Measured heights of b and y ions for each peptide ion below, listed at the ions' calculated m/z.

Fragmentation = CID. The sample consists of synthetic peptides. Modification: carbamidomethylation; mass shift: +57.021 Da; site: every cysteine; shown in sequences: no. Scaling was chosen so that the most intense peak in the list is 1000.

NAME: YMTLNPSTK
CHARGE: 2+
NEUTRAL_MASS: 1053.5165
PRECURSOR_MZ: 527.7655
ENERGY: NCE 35
Peak m/z,Height,label
295.111,250,b_2
380.714,18,y_7^2
396.159,89,b_3
432.245,143,y_4
509.243,54,b_4
546.288,143,y_5
623.286,54,b_5
659.372,143,y_6
760.420,1000,y_7
891.460,36,y_8
END

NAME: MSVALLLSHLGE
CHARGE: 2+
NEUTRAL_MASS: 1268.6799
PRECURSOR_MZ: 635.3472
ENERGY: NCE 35
Peak m/z,Height,label
205.082,70,y_2
219.080,200,b_2
318.148,300,b_3
389.185,140,b_4
441.258,20,y_8^2
455.225,360,y_4
476.768,290,b_9^2
502.269,330,b_5
526.311,110,y_10^2
533.310,130,b_10^2
542.257,800,y_5
561.821,1000,b_11^2
569.827,210,y_11^2
615.353,630,b_6
655.341,630,y_6
728.438,440,b_7
768.425,600,y_7
815.470,230,b_8
881.509,420,y_8
952.528,750,b_9
1051.615,440,y_10
1065.613,330,b_10
1122.634,350,b_11
END

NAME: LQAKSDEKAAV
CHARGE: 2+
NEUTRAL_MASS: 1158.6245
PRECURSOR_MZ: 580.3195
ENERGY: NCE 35
Peak m/z,Height,label
189.123,16,y_2
242.150,312,b_2
260.160,16,y_3
313.187,98,b_3
316.666,49,y_6^2
388.255,33,y_4
424.230,33,y_8^2
441.282,33,b_4
450.743,82,b_8^2
459.748,98,y_9^2
486.261,443,b_9^2
517.298,312,y_5
521.780,1000,b_10^2
523.777,98,y_10^2
528.314,66,b_5
632.325,33,y_6
643.341,262,b_6
719.357,213,y_7
772.384,98,b_7
847.452,148,y_8
900.479,213,b_8
918.489,410,y_9
971.516,66,b_9
END

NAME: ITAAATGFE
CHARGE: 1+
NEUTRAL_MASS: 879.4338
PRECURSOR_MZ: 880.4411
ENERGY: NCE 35
Peak m/z,Height,label
295.129,29,y_2
357.213,15,b_4
428.250,88,b_5
453.198,221,y_4
524.235,177,y_5
529.298,103,b_6
586.320,177,b_7
595.272,132,y_6
666.309,177,y_7
733.388,1000,b_8
767.357,29,y_8
END

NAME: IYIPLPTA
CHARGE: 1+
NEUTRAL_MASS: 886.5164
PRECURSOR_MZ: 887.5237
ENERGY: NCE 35
Peak m/z,Height,label
277.155,10,b_2
288.155,260,y_3
390.239,20,b_3
401.239,10,y_4
487.292,150,b_4
498.292,1000,y_5
600.376,380,b_5
611.376,90,y_6
697.428,20,b_6
798.476,60,b_7
END

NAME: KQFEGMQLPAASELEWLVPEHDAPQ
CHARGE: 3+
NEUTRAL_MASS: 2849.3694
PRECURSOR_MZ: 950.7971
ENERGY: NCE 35
Peak m/z,Height,label
793.348,886,y_7
830.406,45,b_15^2
849.392,23,b_7
892.416,273,y_8
923.446,114,b_16^2
962.476,91,b_8
979.988,250,b_17^2
1005.500,45,y_9
1029.522,1000,b_18^2
1191.579,45,y_10
END

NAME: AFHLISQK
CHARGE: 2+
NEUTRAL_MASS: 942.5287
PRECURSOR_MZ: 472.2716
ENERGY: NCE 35
Peak m/z,Height,label
147.113,30,y_1
219.113,30,b_2
275.171,10,y_2
356.172,230,b_3
362.203,150,y_3
363.219,1000,y_6^2
436.753,100,y_7^2
475.287,20,y_4
582.340,100,b_5
588.372,260,y_5
669.372,20,b_6
725.430,150,y_6
797.430,40,b_7
END

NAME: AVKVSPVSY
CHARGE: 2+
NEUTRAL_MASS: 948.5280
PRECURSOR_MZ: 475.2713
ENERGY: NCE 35
Peak m/z,Height,label
171.113,60,b_2
182.081,340,y_1
269.113,770,y_2
299.208,50,b_3
341.218,10,b_7^2
368.182,10,y_3
384.734,150,b_8^2
398.276,120,b_4
465.234,480,y_4
485.308,420,b_5
552.266,120,y_5
582.361,10,b_6
651.335,180,y_6
681.429,1000,b_7
768.461,510,b_8
779.430,300,y_7
END

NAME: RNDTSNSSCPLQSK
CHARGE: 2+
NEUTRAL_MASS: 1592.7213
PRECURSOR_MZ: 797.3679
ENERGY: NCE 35
Peak m/z,Height,label
234.145,40,y_2
271.151,20,b_2
362.203,80,y_3
386.178,270,b_3
475.287,30,y_4
487.226,50,b_4
510.743,20,y_9^2
511.701,20,b_9^2
554.259,90,y_10^2
560.228,30,b_10^2
572.340,520,y_5
574.258,60,b_5
616.770,20,b_11^2
680.799,20,b_12^2
688.301,130,b_6
724.315,100,b_13^2
732.371,200,y_6
775.333,220,b_7
819.403,50,y_7
862.365,170,b_8
906.435,110,y_8
1020.478,30,y_9
1022.396,1000,b_9
1107.510,50,y_10
1119.448,30,b_10
1208.558,340,y_11
1232.532,410,b_11
1323.584,50,y_12
1360.591,360,b_12
1437.627,30,y_13
1447.623,100,b_13
END

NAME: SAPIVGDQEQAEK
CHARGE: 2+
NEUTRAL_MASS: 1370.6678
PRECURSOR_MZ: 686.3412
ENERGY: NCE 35
Peak m/z,Height,label
347.193,20,y_3
369.213,30,b_4
468.282,60,b_5
475.251,20,y_4
525.303,20,b_6
604.294,20,y_5
607.307,1000,y_11^2
640.330,20,b_7
732.352,20,y_6
768.389,10,b_8
847.379,40,y_7
897.431,10,b_9
904.401,240,y_8
1003.469,90,y_9
1025.490,20,b_10
1225.570,70,b_12
END

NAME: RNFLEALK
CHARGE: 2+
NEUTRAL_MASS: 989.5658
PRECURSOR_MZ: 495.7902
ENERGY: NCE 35
Peak m/z,Height,label
147.113,90,y_1
260.197,110,y_2
266.156,10,b_4^2
271.151,10,b_2
330.677,20,b_5^2
331.234,340,y_3
366.195,30,b_6^2
418.220,30,b_3
422.737,10,b_7^2
460.277,40,y_4
531.304,90,b_4
573.361,10,y_5
660.346,640,b_5
720.429,20,y_6
731.383,670,b_6
834.472,50,y_7
844.468,1000,b_7
END

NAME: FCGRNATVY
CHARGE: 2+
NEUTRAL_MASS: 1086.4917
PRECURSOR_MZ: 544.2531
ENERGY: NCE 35
Peak m/z,Height,label
182.081,186,y_1
261.118,14,b_4^2
281.150,257,y_2
308.106,114,b_2
353.658,43,b_6^2
362.193,14,y_6^2
365.128,14,b_3
382.197,57,y_3
390.704,43,y_7^2
404.182,229,b_7^2
453.234,1000,y_4
470.719,29,y_8^2
521.229,243,b_4
635.272,43,b_5
706.309,171,b_6
723.378,43,y_6
780.400,329,y_7
807.357,529,b_7
906.425,486,b_8
940.431,14,y_8
END

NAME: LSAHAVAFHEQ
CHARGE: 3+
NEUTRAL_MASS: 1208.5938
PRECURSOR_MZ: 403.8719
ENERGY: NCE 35
Peak m/z,Height,label
147.076,30,y_1
201.123,50,b_2
240.632,10,b_5^2
276.119,230,y_2
280.627,10,y_4^2
290.166,40,b_6^2
316.145,70,y_5^2
325.685,50,b_7^2
365.680,20,y_6^2
413.178,20,y_3
467.748,50,b_9^2
469.728,70,y_8^2
480.257,20,b_5
505.246,460,y_9^2
532.270,120,b_10^2
548.762,1000,y_10^2
560.246,90,y_4
579.325,20,b_6
631.283,180,y_5
730.352,30,y_6
801.389,20,y_7
END